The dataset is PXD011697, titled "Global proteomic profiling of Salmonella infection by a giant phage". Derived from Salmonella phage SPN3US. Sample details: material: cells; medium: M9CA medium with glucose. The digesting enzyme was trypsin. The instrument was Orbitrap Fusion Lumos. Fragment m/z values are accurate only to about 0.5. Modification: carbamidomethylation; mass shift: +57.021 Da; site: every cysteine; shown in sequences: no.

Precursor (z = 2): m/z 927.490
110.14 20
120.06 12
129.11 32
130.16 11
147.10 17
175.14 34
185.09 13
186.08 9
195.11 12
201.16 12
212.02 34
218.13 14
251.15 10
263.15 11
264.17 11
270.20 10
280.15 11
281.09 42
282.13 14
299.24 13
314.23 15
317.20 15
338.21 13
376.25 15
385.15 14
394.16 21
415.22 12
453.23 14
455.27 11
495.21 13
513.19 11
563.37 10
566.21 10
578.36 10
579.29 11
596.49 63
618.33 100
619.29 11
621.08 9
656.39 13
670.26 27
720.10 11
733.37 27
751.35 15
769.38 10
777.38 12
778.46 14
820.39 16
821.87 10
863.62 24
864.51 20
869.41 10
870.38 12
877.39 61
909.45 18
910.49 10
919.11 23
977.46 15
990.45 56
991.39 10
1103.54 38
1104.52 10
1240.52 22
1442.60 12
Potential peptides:
#1 NPSITTHLLGSN(deam)ASSVVR | strong, 95%
Modifications: deamidation on N12
Monoisotopic mass: 1852.9643 Da
Explained intensity: 52%
Bond coverage: 12 of 17
Neutral mass: 1852.965 Da
Fragment assignments: 110.14 = imm. H, 175.14 = y1, 195.11 = b2-NH3, 212.02 = b2, 281.09 = b3-H2O, 299.24 = b3, 394.16 = b4-H2O, 495.21 = b5-H2O, 513.19 = b5, 618.33 = y6, 619.29 = y6 isotope, 621.08 = y12++, 733.37 = y7 or b7-H2O, 751.35 = b7, 778.46 = y15++, 820.39 = y8, 821.87 = y16++, 870.38 = y17++, 877.39 = y9, 977.46 = b9, 990.45 = y10, 991.39 = y10 isotope, 1103.54 = y11, 1240.52 = y12, 1442.60 = y14